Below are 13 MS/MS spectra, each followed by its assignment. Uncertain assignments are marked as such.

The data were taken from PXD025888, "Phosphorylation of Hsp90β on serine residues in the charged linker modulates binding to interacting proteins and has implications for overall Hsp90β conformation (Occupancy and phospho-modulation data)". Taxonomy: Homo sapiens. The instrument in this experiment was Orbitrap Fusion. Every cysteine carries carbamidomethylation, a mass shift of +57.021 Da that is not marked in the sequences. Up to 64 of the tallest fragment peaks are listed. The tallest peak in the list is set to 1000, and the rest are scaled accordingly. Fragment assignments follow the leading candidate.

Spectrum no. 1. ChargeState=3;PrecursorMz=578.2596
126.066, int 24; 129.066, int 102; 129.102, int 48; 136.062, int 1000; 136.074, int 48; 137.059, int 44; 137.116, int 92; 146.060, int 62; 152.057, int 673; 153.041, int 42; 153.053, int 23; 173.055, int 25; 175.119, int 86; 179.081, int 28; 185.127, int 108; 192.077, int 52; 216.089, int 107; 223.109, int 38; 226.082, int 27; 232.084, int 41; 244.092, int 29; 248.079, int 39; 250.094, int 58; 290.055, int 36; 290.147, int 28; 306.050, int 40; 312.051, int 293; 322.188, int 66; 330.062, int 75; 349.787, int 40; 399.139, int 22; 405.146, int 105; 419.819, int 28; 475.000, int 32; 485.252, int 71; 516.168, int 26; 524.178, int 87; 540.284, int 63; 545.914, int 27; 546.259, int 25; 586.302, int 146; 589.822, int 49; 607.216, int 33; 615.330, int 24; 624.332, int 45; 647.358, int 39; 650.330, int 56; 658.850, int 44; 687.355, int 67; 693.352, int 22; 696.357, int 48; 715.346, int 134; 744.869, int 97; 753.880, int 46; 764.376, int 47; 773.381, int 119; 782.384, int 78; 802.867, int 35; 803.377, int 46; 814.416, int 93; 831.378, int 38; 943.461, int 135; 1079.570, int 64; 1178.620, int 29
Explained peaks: y1 +R[+10.0083] (185.13) | y2 +H (322.19) | y3 +Y (485.25) | y4 +T (586.30) | y5 +E (715.35) | y6 +V (814.42) | y7 +E (943.46) | y8 +K[+8.0142] (1079.57) | y8 2+ (540.28) | y9 +V (1178.62) | y9 2+ (589.82) | y13 2+ (802.87) | y14 2+ +G (831.38) | b2 +AG (129.07) | b3 +D (244.09) | y10-H3PO4 2+ (624.33) | y12-H3PO4 2+ (696.36) | y13-H3PO4 2+ (753.88) | y14-H3PO4 2+ (782.38) | b3-H2O (226.08) | immonium Y (136.07) | y13 2+ isotope (803.38)
Top hit: AGDGSS[+79.9663]VK[+8.0142]EVETYHR[+10.0083]
Match confidence: good
Lower-ranked matches: AGDGS[+79.9663]SVK[+8.0142]EVETYHR[+10.0083] (speculative)
Localization is not certain.
PTMs: phosphorylation on S6, a heavy SILAC label on K8 and a heavy SILAC label on R15
Theoretical neutral mass: 1731.7584 Da

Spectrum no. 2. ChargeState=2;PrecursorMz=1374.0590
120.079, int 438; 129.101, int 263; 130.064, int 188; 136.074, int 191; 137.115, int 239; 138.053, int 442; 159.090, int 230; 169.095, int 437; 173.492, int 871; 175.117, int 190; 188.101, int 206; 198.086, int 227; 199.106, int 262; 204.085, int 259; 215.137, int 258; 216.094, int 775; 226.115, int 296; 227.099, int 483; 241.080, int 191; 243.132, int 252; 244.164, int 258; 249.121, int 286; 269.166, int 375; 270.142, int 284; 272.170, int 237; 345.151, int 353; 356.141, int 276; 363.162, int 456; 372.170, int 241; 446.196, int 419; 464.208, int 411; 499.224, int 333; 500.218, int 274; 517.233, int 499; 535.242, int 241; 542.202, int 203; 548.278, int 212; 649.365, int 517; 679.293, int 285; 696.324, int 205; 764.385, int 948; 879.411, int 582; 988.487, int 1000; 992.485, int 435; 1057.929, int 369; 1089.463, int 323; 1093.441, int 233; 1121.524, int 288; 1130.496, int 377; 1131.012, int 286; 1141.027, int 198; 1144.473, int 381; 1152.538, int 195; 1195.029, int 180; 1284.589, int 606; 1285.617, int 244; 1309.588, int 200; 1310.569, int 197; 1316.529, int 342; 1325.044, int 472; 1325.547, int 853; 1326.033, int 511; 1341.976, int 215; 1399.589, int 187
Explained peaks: y2 +NK[+8.0142] (269.17) | y5 +R[+10.0083]DV (649.37) | y6 +D (764.39) | y7 +D (879.41) | y8 +I (992.49) | y9 +E (1121.52) | y10 +Y (1284.59) | b2 +NT (216.09) | b3 +F (363.16) | b4 +T (464.21) | b5 +A (535.24) | y1-H2O (137.12) | y17-H3PO4 2+ (1057.93) | y18-H3PO4 2+ (1093.44) | b2-H2O (198.09) | b3-H2O (345.15) | b4-H2O (446.20) | b5-H2O (517.23) | a2 (188.10) | parent-H3PO4 2+ (1325.04) | internal EI-CO (215.14) | internal EI (243.13) | internal TF (249.12) | immonium F (120.08) | immonium Y (136.07) | immonium W (159.09) | parent-H3PO4 2+ isotope (1325.55) | parent-H3PO4 2+ 2nd isotope (1326.03)
Top hit: NTFTAWSDEES[+79.9663]DYEIDDR[+10.0083]DVNK[+8.0142]
Match confidence: fair
Lower-ranked matches: NTFTAWS[+79.9663]DEESDYEIDDR[+10.0083]DVNK[+8.0142] (speculative)
Localization is not certain.

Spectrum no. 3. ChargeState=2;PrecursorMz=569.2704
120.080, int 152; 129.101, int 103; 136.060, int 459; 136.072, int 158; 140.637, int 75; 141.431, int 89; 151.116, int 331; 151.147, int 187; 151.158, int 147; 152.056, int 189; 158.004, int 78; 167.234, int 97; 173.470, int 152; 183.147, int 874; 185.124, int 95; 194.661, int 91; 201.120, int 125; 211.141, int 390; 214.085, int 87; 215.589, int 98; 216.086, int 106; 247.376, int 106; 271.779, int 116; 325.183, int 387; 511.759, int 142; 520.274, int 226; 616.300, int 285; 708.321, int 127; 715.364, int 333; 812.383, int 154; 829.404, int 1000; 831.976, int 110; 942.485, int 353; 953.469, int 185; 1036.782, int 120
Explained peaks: y1 +R[+10.0083] (185.12) | b2 +PL (211.14) | b3 +N (325.18) | y5-H3PO4 (616.30) | y6-H3PO4 (715.36) | y7-H3PO4 (829.40) | y8-H3PO4 (942.49) | a2 (183.15) | parent-H3PO4 2+ (520.27) | immonium F (120.08)
Top hit: PLNVS[+79.9663]FTNR[+10.0083]
Match confidence: good
Lower-ranked matches: PLNVSFT[+79.9663]NR[+10.0083] (speculative)
Localization is not certain.
PTMs: phosphorylation on S5 and a heavy SILAC label on R9
Theoretical neutral mass: 1136.5255 Da

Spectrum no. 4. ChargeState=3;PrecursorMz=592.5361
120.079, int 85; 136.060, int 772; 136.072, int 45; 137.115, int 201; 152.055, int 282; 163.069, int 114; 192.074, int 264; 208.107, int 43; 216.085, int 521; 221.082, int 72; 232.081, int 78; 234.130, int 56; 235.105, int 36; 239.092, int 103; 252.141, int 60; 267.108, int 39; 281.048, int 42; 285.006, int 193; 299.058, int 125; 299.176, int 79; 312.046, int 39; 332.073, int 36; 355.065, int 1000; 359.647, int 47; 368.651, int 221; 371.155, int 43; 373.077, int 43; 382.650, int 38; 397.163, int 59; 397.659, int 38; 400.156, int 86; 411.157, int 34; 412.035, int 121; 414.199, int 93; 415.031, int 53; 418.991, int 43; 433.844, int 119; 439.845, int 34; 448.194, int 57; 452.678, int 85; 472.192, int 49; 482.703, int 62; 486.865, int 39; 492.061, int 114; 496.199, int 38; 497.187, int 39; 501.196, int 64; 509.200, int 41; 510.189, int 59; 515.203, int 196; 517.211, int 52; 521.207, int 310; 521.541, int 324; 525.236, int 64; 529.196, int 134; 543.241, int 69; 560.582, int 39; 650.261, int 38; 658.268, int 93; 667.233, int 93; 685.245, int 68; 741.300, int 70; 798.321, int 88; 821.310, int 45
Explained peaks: y2 +SG (163.07) | y3 +K[+8.0142] (299.18) | y4 +D (414.20) | y5 +E (543.24) | y6 +D (658.27) | b3 +FDH (400.16) | b4 +E (529.20) | y5-H2O (525.24) | y7-H3PO4 (741.30) | y7-H3PO4 2+ (371.16) | y8-H3PO4 (798.32) | y9-H3PO4 2+ (448.19) | b6-H3PO4 (685.25) | a2 (235.11) | a4 (501.20) | immonium F (120.08)
Top hit: FDHESS[+79.9663]PGT[+79.9663]DEDK[+8.0142]SG
Match confidence: fair
Lower-ranked matches: FDHES[+79.9663]SPGT[+79.9663]DEDK[+8.0142]SG (speculative)
Localization is not certain.

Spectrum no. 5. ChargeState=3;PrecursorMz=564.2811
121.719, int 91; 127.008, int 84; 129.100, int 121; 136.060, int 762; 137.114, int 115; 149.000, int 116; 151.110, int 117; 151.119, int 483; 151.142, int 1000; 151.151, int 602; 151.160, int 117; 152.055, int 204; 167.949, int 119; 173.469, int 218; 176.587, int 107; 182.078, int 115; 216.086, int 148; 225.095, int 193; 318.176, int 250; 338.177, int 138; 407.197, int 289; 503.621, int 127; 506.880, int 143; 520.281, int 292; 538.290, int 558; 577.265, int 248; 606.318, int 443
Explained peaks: no assignments
Top hit: unassigned

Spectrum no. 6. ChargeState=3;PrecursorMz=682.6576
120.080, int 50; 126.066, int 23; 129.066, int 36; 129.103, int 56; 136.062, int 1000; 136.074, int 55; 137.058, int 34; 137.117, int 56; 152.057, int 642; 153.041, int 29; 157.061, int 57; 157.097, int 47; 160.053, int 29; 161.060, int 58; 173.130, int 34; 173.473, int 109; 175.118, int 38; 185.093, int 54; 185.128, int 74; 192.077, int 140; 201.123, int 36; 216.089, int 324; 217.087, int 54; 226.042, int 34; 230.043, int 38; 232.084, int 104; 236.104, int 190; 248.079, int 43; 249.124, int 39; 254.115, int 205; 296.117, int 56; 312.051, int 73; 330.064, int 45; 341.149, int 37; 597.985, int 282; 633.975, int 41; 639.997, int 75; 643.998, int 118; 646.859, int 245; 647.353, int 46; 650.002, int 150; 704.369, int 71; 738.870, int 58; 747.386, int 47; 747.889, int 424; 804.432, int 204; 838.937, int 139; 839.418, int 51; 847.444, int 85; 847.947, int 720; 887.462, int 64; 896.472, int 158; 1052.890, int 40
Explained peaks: no assignments
Top hit: unidentified

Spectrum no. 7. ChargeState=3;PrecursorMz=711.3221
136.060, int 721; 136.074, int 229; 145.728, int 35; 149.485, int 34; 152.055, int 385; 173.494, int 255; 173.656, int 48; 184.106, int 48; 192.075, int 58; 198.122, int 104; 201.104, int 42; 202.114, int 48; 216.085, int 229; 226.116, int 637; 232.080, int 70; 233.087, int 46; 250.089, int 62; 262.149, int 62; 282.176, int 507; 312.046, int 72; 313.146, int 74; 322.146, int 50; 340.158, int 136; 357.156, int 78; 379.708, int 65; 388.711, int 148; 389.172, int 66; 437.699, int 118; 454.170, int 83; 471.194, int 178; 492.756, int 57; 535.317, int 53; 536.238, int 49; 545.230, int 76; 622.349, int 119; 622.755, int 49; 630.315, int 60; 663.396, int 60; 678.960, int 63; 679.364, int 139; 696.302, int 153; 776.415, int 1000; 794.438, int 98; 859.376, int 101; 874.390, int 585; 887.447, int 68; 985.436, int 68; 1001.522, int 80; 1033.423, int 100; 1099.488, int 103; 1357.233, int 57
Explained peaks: y2 +PR[+10.0083] (282.18) | y7 2+ (389.17) | y8 +P (874.39) | y8 2+ (437.70) | y10 +PQ (1099.49) | b3 +NPQ (340.16) | b4 +M (471.19) | b6 +PQ (696.30) | b9 +YSS (1033.42) | y3-H2O 2+ (216.09) | y4-NH3 (545.23) | y5-H3PO4 (535.32) | y6-H3PO4 (622.35) | y7-H3PO4 (679.36) | y8-H3PO4 (776.42) | y8-H3PO4 2+ (388.71) | y9-NH3 (985.44) | y10-H3PO4 (1001.52) | b3-H2O (322.15) | b4-NH3 (454.17) | a2 (184.11) | internal PQ-CO (198.12) | internal PQ (226.12) | internal SPQ (313.15) | internal PQM (357.16) | immonium Y (136.07)
Top hit: NPQMPQYSSPQPGSALS[+79.9663]PR[+10.0083]
Match confidence: firm
PTMs: phosphorylation on S17 and a heavy SILAC label on R19
Theoretical neutral mass: 2130.9433 Da

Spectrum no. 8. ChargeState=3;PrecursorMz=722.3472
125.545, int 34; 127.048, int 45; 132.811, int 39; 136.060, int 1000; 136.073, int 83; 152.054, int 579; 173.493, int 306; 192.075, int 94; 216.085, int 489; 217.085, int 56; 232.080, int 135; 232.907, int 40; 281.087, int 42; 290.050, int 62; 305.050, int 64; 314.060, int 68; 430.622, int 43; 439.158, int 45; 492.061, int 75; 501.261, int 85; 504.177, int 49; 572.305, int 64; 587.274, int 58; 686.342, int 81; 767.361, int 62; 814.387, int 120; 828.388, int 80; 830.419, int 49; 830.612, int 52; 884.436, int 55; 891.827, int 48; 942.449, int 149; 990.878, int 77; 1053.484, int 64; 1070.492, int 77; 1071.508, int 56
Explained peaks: y4 (501.26) | y5 +A (572.31) | y6 +N (686.34) | y7 +Q (814.39) | y8 +Q (942.45) | y9 +Q (1070.49) | b2 +LS[+79.9663] (281.09) | y9-NH3 (1053.48) | b5-H2O (504.18) | b6-H3PO4 (587.27) | b9-H3PO4 (884.44) | immonium Y (136.07) | y9 isotope (1071.51)
Top hit: LS[+79.9663]PGSYPTVIQQQNATSQR[+10.0083]
Match confidence: good
Lower-ranked matches: LSPGS[+79.9663]YPTVIQQQNATSQR[+10.0083] (speculative)
Localization is not certain.
PTMs: phosphorylation on S2 and a heavy SILAC label on R19
Theoretical neutral mass: 2164.0189 Da

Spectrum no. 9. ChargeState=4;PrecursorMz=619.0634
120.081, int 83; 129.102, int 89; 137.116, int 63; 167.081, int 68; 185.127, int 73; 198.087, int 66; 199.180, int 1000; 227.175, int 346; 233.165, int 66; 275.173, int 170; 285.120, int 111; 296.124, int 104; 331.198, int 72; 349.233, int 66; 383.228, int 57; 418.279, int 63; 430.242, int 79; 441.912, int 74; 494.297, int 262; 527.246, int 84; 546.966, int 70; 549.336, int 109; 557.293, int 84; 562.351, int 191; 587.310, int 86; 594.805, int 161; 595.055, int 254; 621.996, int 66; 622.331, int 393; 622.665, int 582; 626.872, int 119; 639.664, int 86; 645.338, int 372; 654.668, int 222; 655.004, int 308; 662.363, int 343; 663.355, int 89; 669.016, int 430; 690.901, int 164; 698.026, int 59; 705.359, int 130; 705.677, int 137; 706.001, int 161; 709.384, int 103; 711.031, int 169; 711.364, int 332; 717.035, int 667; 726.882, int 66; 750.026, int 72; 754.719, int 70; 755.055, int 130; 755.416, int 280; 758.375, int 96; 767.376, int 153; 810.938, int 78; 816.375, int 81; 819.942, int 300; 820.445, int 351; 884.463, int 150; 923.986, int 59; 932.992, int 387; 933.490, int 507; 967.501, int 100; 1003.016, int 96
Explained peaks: y1 +R[+10.0083] (185.13) | y3 +PT (383.23) | y4 +R[+10.0083] (549.34) | y4 2+ (275.17) | y8 2+ (494.30) | y9 2+ +K[+8.0142] (562.35) | y10 2+ +E (626.87) | y11 2+ +Q (690.90) | y12 2+ +E (755.42) | y13 2+ +E (819.94) | y13 3+ (546.97) | y14 2+ +E (884.46) | y15 2+ +P (932.99) | y15 3+ (622.33) | b2 +IL (227.18) | y13-H2O 2+ (810.94) | y15-H2O 2+ (923.99) | y16-H3PO4 2+ (967.50) | y17-H3PO4 2+ (1003.02) | a2 (199.18) | y15 3+ isotope (622.67) | y13 2+ isotope (820.45) | y15 2+ isotope (933.49)
Top hit: ILGSAS[+79.9663]PEEEQEK[+8.0142]PILDR[+10.0083]PTR[+10.0083]
Match confidence: good
PTMs: phosphorylation on S6, a heavy SILAC label on K13, a heavy SILAC label on R18 and a heavy SILAC label on R21
Theoretical neutral mass: 2472.2256 Da

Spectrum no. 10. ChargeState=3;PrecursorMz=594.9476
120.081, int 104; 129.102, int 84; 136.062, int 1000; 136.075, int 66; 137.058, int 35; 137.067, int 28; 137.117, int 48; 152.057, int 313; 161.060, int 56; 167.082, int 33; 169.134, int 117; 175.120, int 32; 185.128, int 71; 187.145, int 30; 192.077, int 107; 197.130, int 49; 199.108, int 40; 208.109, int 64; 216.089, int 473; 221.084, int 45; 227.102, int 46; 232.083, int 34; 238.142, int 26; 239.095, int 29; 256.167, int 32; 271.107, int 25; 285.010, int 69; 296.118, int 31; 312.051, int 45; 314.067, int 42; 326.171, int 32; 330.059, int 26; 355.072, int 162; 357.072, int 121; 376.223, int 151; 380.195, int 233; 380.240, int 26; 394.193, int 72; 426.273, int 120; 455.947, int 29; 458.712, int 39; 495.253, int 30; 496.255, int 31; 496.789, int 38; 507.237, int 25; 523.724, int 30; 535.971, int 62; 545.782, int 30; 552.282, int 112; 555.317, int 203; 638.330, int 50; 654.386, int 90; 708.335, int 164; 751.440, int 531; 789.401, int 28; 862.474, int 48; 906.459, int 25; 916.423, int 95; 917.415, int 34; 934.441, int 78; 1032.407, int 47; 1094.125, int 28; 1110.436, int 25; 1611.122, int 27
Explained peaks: y1 +R[+10.0083] (185.13) | y2 +A (256.17) | y4 +GL (426.27) | y5 +E (555.32) | y6 +V (654.39) | y7 +P (751.44) | y7 2+ (376.22) | b5 (552.28) | b9 (1032.41) | y8-H2O (862.47) | b7-H3PO4 (708.34) | b9-H3PO4 (934.44) | internal EPV (326.17)
Top hit: AR[+10.0083]QEGSS[+79.9663]PEPVEGLAR[+10.0083]
Match confidence: fair
Lower-ranked matches: AR[+10.0083]QEGS[+79.9663]SPEPVEGLAR[+10.0083] (speculative)
Localization is not certain.

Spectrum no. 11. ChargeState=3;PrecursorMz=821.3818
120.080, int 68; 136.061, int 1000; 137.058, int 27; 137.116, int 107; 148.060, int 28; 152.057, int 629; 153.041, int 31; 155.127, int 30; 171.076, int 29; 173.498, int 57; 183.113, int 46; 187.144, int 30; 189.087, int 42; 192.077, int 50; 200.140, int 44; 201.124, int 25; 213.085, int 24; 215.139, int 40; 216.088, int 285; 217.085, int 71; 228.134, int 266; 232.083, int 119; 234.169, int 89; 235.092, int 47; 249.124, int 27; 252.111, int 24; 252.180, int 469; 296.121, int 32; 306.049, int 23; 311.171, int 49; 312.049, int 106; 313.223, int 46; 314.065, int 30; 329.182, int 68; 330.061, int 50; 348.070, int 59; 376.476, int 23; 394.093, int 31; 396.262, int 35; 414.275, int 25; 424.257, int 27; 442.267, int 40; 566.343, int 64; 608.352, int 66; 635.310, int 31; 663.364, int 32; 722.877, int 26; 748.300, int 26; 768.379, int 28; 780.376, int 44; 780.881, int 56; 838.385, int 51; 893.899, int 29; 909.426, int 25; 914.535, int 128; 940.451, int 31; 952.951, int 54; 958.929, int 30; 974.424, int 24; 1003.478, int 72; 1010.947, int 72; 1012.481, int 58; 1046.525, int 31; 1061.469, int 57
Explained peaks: no assignments
Top hit: unidentified

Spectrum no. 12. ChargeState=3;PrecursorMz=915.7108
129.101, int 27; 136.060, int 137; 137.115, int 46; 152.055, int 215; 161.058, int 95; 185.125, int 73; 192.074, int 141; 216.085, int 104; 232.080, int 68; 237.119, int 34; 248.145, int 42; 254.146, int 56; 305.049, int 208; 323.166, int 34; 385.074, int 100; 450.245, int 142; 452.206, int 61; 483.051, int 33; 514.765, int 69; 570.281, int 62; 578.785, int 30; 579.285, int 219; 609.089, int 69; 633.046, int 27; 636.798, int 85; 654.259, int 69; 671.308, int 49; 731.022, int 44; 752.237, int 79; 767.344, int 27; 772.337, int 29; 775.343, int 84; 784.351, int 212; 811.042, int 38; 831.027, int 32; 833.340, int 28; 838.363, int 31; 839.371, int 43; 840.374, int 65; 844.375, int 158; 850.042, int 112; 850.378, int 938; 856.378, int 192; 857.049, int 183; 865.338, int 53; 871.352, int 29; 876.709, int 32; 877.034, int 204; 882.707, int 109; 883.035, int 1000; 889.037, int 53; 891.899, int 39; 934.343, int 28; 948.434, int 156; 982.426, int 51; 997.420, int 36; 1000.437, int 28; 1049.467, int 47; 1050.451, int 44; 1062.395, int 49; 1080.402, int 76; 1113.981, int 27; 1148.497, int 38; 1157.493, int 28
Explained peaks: y1 +R[+10.0083] (185.13) | y4 2+ +SGR[+10.0083] (248.15) | y8 2+ (450.25) | y9 2+ +E (514.77) | y10 2+ +E (579.29) | y11 2+ +D (636.80) | y14 2+ +PES[+79.9663] (833.34) | y17 2+ +LSQ (997.42) | b2 +SR[+10.0083] (254.15) | b6 (752.24) | b9 +LSQ (1080.40) | y10-H2O 2+ (570.28) | y12-H3PO4 2+ (671.31) | y14-H3PO4 2+ (784.35) | y16-H3PO4 2+ (891.90) | y17-H3PO4 2+ (948.43) | y19-H3PO4 2+ (1049.47) | y20-H3PO4 2+ (1113.98) | b2-NH3 (237.12) | b3-H3PO4 (323.17) | b4-H3PO4 (452.21) | b6-H3PO4 (654.26) | b7-H3PO4 (767.34) | b8-H2O (934.34) | b9-H3PO4 (982.43) | b9-H2O (1062.40) | parent-H3PO4 3+ (883.04)
Top hit: SR[+10.0083]S[+79.9663]ESDLSQPES[+79.9663]DEEGYALSGR[+10.0083]R[+10.0083]
Match confidence: good
PTMs: a heavy SILAC label on R2, phosphorylation on S3, phosphorylation on S12, a heavy SILAC label on R22 and a heavy SILAC label on R23
Theoretical neutral mass: 2744.1106 Da

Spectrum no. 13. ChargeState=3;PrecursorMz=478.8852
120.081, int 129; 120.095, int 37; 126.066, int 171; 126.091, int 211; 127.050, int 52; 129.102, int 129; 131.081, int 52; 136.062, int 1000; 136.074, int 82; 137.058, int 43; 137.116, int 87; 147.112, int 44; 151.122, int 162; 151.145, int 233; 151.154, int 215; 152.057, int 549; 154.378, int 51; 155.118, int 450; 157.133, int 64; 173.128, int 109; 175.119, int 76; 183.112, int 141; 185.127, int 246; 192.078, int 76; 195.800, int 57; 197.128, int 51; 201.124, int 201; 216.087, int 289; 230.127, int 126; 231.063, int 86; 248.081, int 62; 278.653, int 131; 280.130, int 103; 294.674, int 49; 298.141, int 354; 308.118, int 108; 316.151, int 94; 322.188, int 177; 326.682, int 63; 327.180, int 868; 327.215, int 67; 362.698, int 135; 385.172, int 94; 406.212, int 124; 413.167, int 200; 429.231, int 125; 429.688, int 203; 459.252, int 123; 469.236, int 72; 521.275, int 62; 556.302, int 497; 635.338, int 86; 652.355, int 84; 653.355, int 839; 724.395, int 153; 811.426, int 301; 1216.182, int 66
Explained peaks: y1 +R[+10.0083] (185.13) | y2 +H (322.19) | y3 +H (459.25) | y3 2+ (230.13) | y4 +P (556.30) | y4 2+ (278.65) | y5 +P (653.36) | y5 2+ (327.18) | y6 +A (724.40) | y6 2+ (362.70) | y7 +S (811.43) | y7 2+ (406.21) | b2-H3PO4 (183.11) | b3-H3PO4 (298.14) | b4-H3PO4 (413.17) | internal LS-CO (173.13) | internal LS (201.12) | internal DD (231.06) | internal DLS (316.15) | internal PPHH (469.24)
Top hit: S[+79.9663]LDDLSAPPHHR[+10.0083]
Match confidence: firm
PTMs: phosphorylation on S1 and a heavy SILAC label on R12
Theoretical neutral mass: 1433.6328 Da